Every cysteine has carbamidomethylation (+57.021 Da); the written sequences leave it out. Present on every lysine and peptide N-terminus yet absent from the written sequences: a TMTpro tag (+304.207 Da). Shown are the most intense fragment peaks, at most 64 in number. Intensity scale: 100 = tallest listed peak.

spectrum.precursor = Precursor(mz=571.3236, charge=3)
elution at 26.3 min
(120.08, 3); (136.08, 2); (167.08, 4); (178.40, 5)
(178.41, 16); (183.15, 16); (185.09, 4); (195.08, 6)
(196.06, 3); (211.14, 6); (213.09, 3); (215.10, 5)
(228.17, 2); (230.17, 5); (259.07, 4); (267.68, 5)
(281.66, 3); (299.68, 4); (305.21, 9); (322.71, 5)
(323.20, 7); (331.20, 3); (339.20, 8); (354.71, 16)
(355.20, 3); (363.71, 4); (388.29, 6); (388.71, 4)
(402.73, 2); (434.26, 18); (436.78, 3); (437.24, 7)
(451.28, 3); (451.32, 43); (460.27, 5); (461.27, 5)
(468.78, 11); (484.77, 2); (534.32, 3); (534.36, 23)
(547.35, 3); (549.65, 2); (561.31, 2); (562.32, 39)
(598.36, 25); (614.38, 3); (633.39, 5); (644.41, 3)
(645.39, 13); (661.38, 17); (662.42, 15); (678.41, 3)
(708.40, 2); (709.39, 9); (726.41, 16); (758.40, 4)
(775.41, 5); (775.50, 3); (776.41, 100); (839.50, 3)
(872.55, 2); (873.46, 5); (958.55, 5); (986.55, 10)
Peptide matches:
1) EQVDPLQM(+15.99)K [99%]
Modifications: oxidation on M8; Formula: C62[13C]14H128N14[15N]4O23S; Theoretical neutral mass: 1710.9472 Da; Mass error: +1.1 ppm; Share of listed intensity explained: 74%; Bond coverage: 8 of 8; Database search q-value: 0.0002; From protein: Microtubule-actin cross-linking factor 1, isoforms 6/7 (MACF1, O94854); Position in protein: 1409-1417; Taxon: Homo sapiens; Precursor neutral mass: 1710.949 Da; Order not shown by the fragments: none
Assigned peaks: 183.15 (internal-PL-CO), 185.09 (internal-DP-CO), 211.14 (internal-PL), 213.09 (internal-DP), 215.10 (internal-VD), 267.68 (y2-CH4SO^2), 299.68 (y2^2), 305.21 (tag ion), 339.20 (internal-PLQ), 355.20 (y3-NH3^2), 363.71 (y3^2), 434.26 (b1), 436.78 (y5-CH4SO^2), 451.32 (y1), 460.27 (y5-NH3^2), 468.78 (y5^2), 534.32 (a2), 534.36 (y2-CH4SO), 562.32 (b2), 598.36 (y2), 633.39 (a3), 661.38 (b3), 662.42 (y3-CH4SO), 708.40 (y3-H2O), 709.39 (y3-NH3), 726.41 (y3), 758.40 (b4-H2O), 775.50 (y4-CH4SO), 776.41 (b4), 839.50 (y4), 872.55 (y5-CH4SO), 873.46 (b5), 958.55 (a6), 986.55 (b6)

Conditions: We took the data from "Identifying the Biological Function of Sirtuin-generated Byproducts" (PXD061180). The sample originates from Homo sapiens. Recorded for this sample: strain: HCT116; material: cell lysate; extract: soluble fraction after 48-58 °C heat gradient; multiplexed treatments: water control, O-acetyl-ADP-ribose, ADP-ribose, nicotinamide, NAD, AMP (1 mM each). The enzyme used for digestion was trypsin. Setup: Orbitrap Fusion Lumos, HCD.